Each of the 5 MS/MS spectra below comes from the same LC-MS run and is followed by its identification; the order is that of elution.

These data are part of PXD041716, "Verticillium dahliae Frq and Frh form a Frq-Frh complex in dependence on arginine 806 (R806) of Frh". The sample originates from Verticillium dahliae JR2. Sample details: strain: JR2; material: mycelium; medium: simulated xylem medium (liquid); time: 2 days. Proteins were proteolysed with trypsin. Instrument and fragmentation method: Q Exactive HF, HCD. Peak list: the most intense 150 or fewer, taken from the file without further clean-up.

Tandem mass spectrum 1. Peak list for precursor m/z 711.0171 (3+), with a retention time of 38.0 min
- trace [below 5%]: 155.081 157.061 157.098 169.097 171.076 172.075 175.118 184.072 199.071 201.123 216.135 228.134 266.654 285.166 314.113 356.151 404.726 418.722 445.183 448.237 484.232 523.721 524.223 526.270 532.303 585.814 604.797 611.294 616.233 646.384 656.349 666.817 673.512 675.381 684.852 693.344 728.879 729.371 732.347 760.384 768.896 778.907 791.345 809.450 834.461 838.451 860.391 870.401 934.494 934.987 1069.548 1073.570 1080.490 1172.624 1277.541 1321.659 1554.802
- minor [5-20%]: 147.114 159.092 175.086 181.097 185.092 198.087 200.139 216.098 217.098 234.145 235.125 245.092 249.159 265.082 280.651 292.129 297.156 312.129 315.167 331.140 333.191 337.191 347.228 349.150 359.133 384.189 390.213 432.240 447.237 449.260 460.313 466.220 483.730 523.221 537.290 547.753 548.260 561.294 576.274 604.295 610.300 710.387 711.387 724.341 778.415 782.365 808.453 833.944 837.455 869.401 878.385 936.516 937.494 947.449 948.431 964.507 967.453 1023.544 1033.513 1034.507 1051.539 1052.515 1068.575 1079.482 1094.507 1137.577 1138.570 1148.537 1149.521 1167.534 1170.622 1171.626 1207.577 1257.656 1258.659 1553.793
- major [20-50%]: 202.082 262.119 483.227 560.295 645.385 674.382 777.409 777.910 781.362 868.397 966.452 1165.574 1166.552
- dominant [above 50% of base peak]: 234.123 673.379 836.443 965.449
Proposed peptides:
#1 RQFQLYQSNPSGNYGGWK isolated at M+1 (prob. 99%)
Residues the ladder does not order: R1-Q2
Explained peaks: 147.114 is y(1), 157.098 is internal PS-28, 159.092 is W immonium, 184.072 is internal SN-18, 185.092 is internal PS, 198.087 is internal QS-18, 202.082 is internal SN, 216.098 is internal QS, 280.651 is b(4)(2+), 285.166 is b(2), 292.129 is internal YQ, 333.191 is y(2), 337.191 is b(5)(2+), 390.213 is y(3), 418.722 is b(6)(2+), 432.240 is b(3), 447.237 is y(4), 448.237 is y(4) 13C, 483.227 is y(9)(2+), 483.730 is y(9)(2+) 13C, 484.232 is y(9)(2+) 13C2, 526.270 is b(8)(2+), 532.303 is a(4), 560.295 is b(4), 561.294 is b(4) 13C, 610.300 is y(5), 645.385 is a(5), 646.384 is a(5) 13C, 656.349 is b(5)-17, 666.817 is b(11)-17(2+), 673.379 is b(5), 674.382 is b(5) 13C, 675.381 is b(5) 13C2, 724.341 is y(6), 781.362 is y(7), 782.365 is y(7) 13C, 808.453 is a(6), 809.450 is a(6) 13C, 836.443 is b(6), 868.397 is y(8), 869.401 is y(8) 13C, 870.401 is y(8) 13C2, 947.449 is y(9)-18, 948.431 is y(9)-17, 964.507 is b(7), 965.449 is y(9), 966.452 is y(9) 13C, 967.453 is y(9) 13C2, 1023.544 is a(8), 1033.513 is b(8)-18, 1034.507 is b(8)-18 13C, 1051.539 is b(8), 1079.482 is y(10), 1080.490 is y(10) 13C, 1137.577 is a(9), 1138.570 is a(9) 13C, 1148.537 is b(9)-17, 1165.574 is b(9), 1277.541 is y(12)-17

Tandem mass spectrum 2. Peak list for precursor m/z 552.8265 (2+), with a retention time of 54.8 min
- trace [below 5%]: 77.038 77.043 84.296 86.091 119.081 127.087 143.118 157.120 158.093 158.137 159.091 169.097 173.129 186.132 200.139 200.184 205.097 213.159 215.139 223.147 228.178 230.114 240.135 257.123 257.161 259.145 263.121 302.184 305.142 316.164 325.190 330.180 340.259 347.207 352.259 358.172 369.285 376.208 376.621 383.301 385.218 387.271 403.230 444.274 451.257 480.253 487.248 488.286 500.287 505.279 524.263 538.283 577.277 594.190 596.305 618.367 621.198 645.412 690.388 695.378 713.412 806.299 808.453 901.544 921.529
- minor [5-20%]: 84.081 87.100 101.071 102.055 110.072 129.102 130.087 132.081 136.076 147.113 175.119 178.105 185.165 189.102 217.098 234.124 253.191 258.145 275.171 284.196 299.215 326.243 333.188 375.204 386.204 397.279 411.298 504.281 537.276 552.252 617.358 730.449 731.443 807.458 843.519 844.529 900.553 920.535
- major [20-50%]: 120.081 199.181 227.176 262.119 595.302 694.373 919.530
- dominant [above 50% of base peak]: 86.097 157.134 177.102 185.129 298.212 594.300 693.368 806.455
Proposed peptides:
#1 (+57.02)-FGLLLTQQK (prob. 85%)
Residues the ladder does not order: none
Explained peaks: 84.081 is K-17 immonium, 86.097 is L/I immonium, 87.100 is L/I immonium 13C, 101.071 is Q immonium, 120.081 is F immonium, 129.102 is y(1)-18, 130.087 is y(1)-17, 147.113 is y(1), 177.102 is a(1), 178.105 is a(1) 13C, 205.097 is b(1), 234.124 is a(2), 257.161 is y(2)-18, 258.145 is y(2)-17, 259.145 is y(2)-17 13C, 262.119 is b(2), 263.121 is b(2) 13C, 275.171 is y(2), 284.196 is internal GLL, 340.259 is internal LLL, 347.207 is a(3), 358.172 is internal TQQ, 375.204 is b(3), 376.208 is b(3) 13C, 385.218 is y(3)-18, 386.204 is y(3)-17, 397.279 is internal GLLL, 403.230 is y(3), 487.248 is y(4)-17, 488.286 is b(4), 504.281 is y(4), 617.358 is y(5), 618.367 is y(5) 13C, 713.412 is y(6)-17, 730.449 is y(6), 900.553 is y(8)

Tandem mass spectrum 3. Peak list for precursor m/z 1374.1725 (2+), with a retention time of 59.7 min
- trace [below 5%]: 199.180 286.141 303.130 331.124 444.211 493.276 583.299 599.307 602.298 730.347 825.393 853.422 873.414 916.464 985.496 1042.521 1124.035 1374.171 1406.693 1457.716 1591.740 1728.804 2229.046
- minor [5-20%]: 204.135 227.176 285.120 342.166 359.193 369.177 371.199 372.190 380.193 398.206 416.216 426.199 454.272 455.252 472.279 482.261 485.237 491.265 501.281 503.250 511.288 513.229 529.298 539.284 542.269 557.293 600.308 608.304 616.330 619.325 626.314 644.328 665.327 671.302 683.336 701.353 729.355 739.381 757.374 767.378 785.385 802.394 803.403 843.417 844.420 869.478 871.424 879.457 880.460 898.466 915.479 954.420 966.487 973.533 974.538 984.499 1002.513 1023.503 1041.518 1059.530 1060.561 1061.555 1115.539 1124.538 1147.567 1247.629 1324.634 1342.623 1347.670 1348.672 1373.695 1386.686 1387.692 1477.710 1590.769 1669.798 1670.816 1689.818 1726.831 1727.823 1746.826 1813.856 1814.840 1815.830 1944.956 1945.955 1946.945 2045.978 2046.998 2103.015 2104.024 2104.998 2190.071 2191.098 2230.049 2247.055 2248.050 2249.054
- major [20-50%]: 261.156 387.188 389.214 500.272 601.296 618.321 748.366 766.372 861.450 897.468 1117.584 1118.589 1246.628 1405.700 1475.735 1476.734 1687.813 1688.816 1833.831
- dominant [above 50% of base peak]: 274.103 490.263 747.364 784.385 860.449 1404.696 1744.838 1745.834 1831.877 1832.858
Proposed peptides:
#1 TGDLLGSGTISGPDAGTEGSILEQTQGGK isolated at M+1 (prob. 99%)
Residues the ladder does not order: T1-D3, G28-K29
Explained peaks: 199.180 is internal LL-28, 204.135 is y(2), 227.176 is internal LL, 261.156 is y(3), 274.103 is b(3), 286.141 is internal GDL, 303.130 is internal GSGT, 359.193 is a(4), 369.177 is b(4)-18, 372.190 is y(4)-17, 387.188 is b(4), 389.214 is y(4), 472.279 is a(5), 482.261 is b(5)-18, 490.263 is y(5), 491.265 is y(5) 13C, 500.272 is b(5), 529.298 is a(6), 539.284 is b(6)-18, 557.293 is b(6), 600.308 is y(6)-18, 601.296 is y(6)-17, 602.298 is y(6)-17 13C, 616.330 is a(7), 618.321 is y(6), 619.325 is y(6) 13C, 626.314 is b(7)-18, 644.328 is b(7), 683.336 is b(8)-18, 701.353 is b(8), 729.355 is y(7)-18, 747.364 is y(7), 748.366 is y(7) 13C, 784.385 is b(9)-18, 785.385 is b(9)-18 13C, 802.394 is b(9), 803.403 is b(9) 13C, 843.417 is y(8)-17, 844.420 is y(8)-17 13C, 860.449 is y(8), 861.450 is y(8) 13C, 897.468 is b(10)-18, 898.466 is b(10)-18 13C, 915.479 is b(10), 973.533 is y(9), 974.538 is y(9) 13C, 984.499 is b(11)-18, 985.496 is b(11)-18 13C, 1002.513 is b(11), 1023.503 is y(21)(2+), 1041.518 is b(12)-18, 1042.521 is b(12)-18 13C, 1059.530 is b(12), 1060.561 is y(10), 1061.555 is y(10) 13C, 1117.584 is y(11), 1118.589 is y(11) 13C, 1124.035 is y(24)(2+), 1124.538 is y(24)(2+) 13C, 1246.628 is y(12), 1247.629 is y(12) 13C, 1324.634 is b(15)-18, 1347.670 is y(13), 1348.672 is y(13) 13C, 1386.686 is y(14)-18, 1387.692 is y(14)-18 13C, 1404.696 is y(14), 1405.700 is y(14) 13C, 1406.693 is y(14) 13C2, 1457.716 is y(15)-18, 1475.735 is y(15), 1476.734 is y(15) 13C, 1590.769 is y(16), 1669.798 is y(17)-18, 1687.813 is y(17), 1688.816 is y(17) 13C, 1689.818 is y(17) 13C2, 1726.831 is y(18)-18, 1727.823 is y(18)-18 13C, 1744.838 is y(18), 1745.834 is y(18) 13C, 1746.826 is y(18) 13C2, 1813.856 is y(19)-18, 1831.877 is y(19), 1944.956 is y(20), 1945.955 is y(20) 13C, 1946.945 is y(20) 13C2, 2103.015 is y(22), 2104.024 is y(22) 13C, 2190.071 is y(23), 2229.046 is y(24)-18, 2230.049 is y(24)-18 13C

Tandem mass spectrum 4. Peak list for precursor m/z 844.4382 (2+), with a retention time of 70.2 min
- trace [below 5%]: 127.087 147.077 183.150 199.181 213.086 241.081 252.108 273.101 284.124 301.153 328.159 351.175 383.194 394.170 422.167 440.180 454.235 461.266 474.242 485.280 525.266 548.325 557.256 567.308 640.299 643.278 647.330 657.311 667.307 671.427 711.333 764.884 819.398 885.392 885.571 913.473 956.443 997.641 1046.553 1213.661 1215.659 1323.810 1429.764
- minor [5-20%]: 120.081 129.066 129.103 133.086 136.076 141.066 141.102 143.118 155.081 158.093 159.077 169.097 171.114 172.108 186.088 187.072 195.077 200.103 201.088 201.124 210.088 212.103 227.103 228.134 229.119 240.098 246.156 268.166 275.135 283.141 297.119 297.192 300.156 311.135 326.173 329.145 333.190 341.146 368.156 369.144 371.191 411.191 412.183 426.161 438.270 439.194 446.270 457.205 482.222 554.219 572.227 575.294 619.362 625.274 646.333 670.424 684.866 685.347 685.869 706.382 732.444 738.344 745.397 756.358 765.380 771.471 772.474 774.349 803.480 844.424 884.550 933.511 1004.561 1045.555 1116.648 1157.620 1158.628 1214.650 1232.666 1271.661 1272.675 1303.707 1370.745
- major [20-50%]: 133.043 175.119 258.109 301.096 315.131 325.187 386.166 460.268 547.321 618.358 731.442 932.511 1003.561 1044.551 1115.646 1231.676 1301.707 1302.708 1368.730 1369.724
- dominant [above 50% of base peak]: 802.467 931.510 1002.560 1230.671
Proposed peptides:
#1 AGEQADLAEALATLSAR isolated at M+1 (prob. 99%)
Residues the ladder does not order: A1-G2
Explained peaks: 129.066 is b(2), 141.066 is internal SA-18, 158.093 is y(1)-17, 159.077 is internal SA, 172.108 is internal QA-28, 175.119 is y(1), 187.072 is internal GE, 200.103 is internal QA, 201.088 is internal AE, 201.124 is internal LS, 229.119 is internal DL, 240.098 is b(3)-18, 246.156 is y(2), 258.109 is b(3), 297.119 is internal GEQ-18, 300.156 is internal ADL, 311.135 is internal EQA-18, 315.131 is internal GEQ, 329.145 is internal EQA, 333.190 is y(3), 368.156 is b(4)-18, 369.144 is b(4)-17, 371.191 is internal ADLA, 386.166 is b(4), 439.194 is b(5)-18, 440.180 is b(5)-17, 446.270 is y(4), 457.205 is b(5), 547.321 is y(5), 548.325 is y(5) 13C, 554.219 is b(6)-18, 572.227 is b(6), 618.358 is y(6), 619.362 is y(6) 13C, 667.307 is b(7)-18, 706.382 is y(14)-18(2+), 731.442 is y(7), 732.444 is y(7) 13C, 738.344 is b(8)-18, 756.358 is b(8), 885.392 is b(9), 956.443 is b(10), 1002.560 is y(10), 1003.561 is y(10) 13C, 1004.561 is y(10) 13C2, 1115.646 is y(11), 1116.648 is y(11) 13C, 1230.671 is y(12), 1231.676 is y(12) 13C, 1301.707 is y(13), 1302.708 is y(13) 13C, 1303.707 is y(13) 13C2, 1429.764 is y(14)

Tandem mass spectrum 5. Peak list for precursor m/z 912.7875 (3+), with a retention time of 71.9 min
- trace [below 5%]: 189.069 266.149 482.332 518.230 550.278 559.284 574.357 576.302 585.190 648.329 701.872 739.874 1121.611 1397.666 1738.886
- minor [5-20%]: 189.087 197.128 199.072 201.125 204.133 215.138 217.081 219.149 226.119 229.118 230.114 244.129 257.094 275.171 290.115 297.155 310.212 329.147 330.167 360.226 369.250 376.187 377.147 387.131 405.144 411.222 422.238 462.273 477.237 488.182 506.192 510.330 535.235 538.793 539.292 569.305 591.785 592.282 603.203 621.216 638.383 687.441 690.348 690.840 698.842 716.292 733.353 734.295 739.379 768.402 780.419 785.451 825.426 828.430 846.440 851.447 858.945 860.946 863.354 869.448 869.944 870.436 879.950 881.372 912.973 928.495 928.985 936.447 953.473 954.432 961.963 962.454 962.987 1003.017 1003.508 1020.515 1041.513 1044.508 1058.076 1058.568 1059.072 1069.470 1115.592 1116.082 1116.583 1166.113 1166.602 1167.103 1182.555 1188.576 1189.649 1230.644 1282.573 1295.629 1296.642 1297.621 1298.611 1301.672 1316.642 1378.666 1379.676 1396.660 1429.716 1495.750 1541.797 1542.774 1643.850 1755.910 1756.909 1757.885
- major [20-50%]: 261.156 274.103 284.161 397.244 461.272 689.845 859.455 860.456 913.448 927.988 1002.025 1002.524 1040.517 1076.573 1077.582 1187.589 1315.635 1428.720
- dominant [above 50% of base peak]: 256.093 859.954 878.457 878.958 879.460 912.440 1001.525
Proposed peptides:
#1 DTGMTDIFVPC(+57.02)GGRPESIDLITVNK isolated at M+1 (prob. 99%)
Residues the ladder does not order: D1-T2, P10-D19, N24-K25
Explained peaks: 189.069 is internal GM, 189.087 is a(2), 197.128 is internal VP, 199.072 is b(2)-18, 201.125 is internal SI, 215.138 is internal IT, 217.081 is b(2), 229.118 is internal DI, 244.129 is y(2)-17, 256.093 is b(3)-18, 257.094 is b(3)-18 13C, 261.156 is y(2), 274.103 is b(3), 290.115 is internal TGM, 330.167 is internal TDI, 360.226 is y(3), 376.187 is internal DIF, 377.147 is a(4), 387.131 is b(4)-18, 405.144 is b(4), 461.272 is y(4), 462.273 is y(4) 13C, 477.237 is internal TDIF, 488.182 is b(5)-18, 506.192 is b(5), 574.357 is y(5), 603.203 is b(6)-18, 621.216 is b(6), 687.441 is y(6), 716.292 is b(7)-18, 863.354 is b(8)-18, 869.448 is y(16)-18(2+), 869.944 is y(16)-17(2+), 878.457 is y(16)(2+), 878.958 is y(16)(2+) 13C, 879.460 is y(16)(2+) 13C2, 881.372 is b(8), 927.988 is y(17)(2+), 928.495 is y(17)(2+) 13C, 1001.525 is y(18)(2+), 1002.025 is y(18)(2+) 13C, 1002.524 is y(18)(2+) 13C2, 1003.017 is y(18)(2+) 13C3, 1058.076 is y(19)(2+), 1115.592 is y(20)(2+), 1166.113 is y(21)(2+), 1188.576 is b(22)(2+), 1738.886 is y(16)-17, 1755.910 is y(16), 1756.909 is y(16) 13C